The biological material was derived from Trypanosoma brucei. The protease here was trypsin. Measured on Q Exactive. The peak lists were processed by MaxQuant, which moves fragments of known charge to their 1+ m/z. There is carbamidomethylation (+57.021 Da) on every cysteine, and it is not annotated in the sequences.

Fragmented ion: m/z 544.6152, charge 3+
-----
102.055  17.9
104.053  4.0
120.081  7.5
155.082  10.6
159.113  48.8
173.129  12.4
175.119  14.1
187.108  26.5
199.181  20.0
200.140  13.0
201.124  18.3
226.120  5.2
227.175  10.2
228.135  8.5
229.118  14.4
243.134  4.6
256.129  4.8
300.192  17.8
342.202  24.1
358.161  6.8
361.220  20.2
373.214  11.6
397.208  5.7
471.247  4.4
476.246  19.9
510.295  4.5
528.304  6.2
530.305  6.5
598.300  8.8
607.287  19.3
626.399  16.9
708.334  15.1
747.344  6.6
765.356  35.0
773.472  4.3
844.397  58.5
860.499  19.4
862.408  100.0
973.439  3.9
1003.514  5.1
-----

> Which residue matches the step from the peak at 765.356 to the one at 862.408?
The gap amounts to 97.052; the matching residue is proline (P) at residue mass 97.053.

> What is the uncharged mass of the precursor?
A neutral mass of 1630.824 Da follows from (m/z − 1.00728) × 3.

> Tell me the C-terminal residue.
The residue is arginine (R).

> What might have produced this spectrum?
SVLIDLEPGTMDSVR
Match confidence: very strong, 99%

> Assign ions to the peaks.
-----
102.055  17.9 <E immonium>
104.053  4.0 <M immonium>
120.081  7.5 <none>
155.082  10.6 <internal-PG>
159.113  48.8 <a2>
173.129  12.4 <none>
175.119  14.1 <y1>
187.108  26.5 <b2>
199.181  20.0 <internal-LI-CO>
200.140  13.0 <none>
201.124  18.3 <internal-ID-CO>
226.120  5.2 <none>
227.175  10.2 <internal-LI>
228.135  8.5 <none>
229.118  14.4 <internal-ID>
243.134  4.6 <internal-LE>
256.129  4.8 <internal-PGT>
300.192  17.8 <b3>
342.202  24.1 <internal-LID>
358.161  6.8 <internal-DLE>
361.220  20.2 <y3>
373.214  11.6 <none>
397.208  5.7 <internal-LEPG>
471.247  4.4 <internal-IDLE>
476.246  19.9 <y4>
510.295  4.5 <b5-H2O>
528.304  6.2 <b5>
530.305  6.5 <none>
598.300  8.8 <none>
607.287  19.3 <y5>
626.399  16.9 <none>
708.334  15.1 <y6>
747.344  6.6 <y7-H2O>
765.356  35.0 <y7>
773.472  4.3 <none>
844.397  58.5 <y8-H2O>
860.499  19.4 <none>
862.408  100.0 <y8>
973.439  3.9 <y9-H2O>
1003.514  5.1 <none>
-----

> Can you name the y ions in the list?
y1, y3, y4, y5, y6, y7 and y8.